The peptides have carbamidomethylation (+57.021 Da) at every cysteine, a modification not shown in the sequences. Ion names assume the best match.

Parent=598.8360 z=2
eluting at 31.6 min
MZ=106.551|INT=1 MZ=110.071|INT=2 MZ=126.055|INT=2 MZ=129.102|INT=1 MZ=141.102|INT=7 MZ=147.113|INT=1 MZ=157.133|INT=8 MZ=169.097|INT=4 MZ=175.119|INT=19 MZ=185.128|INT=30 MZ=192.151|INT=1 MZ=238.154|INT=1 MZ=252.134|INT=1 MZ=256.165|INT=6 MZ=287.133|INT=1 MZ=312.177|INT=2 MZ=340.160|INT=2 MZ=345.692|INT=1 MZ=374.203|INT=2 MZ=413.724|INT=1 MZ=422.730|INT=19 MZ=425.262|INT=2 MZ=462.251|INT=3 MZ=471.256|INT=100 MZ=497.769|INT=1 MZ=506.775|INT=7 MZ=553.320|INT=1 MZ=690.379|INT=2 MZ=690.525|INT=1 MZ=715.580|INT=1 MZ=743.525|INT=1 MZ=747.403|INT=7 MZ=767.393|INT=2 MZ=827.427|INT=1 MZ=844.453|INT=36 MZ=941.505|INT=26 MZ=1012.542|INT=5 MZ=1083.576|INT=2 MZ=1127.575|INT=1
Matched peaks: 175.119: y1 +R, 312.177: y2 +H, 425.262: y3 +L, 553.320: y4 +Q, 690.379: y5 +H, 345.692: y5(2+), 747.403: y6 +G, 374.203: y6(2+), 844.453: y7 +P, 422.730: y7(2+), 941.505: y8 +P, 471.256: y8(2+), 1012.542: y9 +A, 506.775: y9(2+), 1083.576: y10 +A, 185.128: b2 +LA, 256.165: b3 +A, 827.427: y7-NH3, 238.154: b3-H2O, 157.133: a2, 141.102: internal-AP-CO, 169.097: internal-AP, 252.134: internal-PPG, 110.071: H immonium
Call: LAAPPGHQLHR
Confidence: 99%
Also possible: none
Molecular formula: C53H85N19O13
Theoretical neutral mass: 1195.6574 Da
Precursor error: +0.0 ppm
Share of listed intensity explained: 93%
Cleavages seen: 10 of 10
Protein match: Alpha-2-HS-glycoprotein (AHSG, P02765)
Residues: 301-311
Taxon: Homo sapiens
Neutral mass: 1195.657 Da
Stretches of unproven order: none

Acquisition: Species sampled: Homo sapiens. Recorded for this sample: extract: depleted plasma, basic reversed-phase peptide fraction; fraction: 7. Fragment ions were generated by HCD.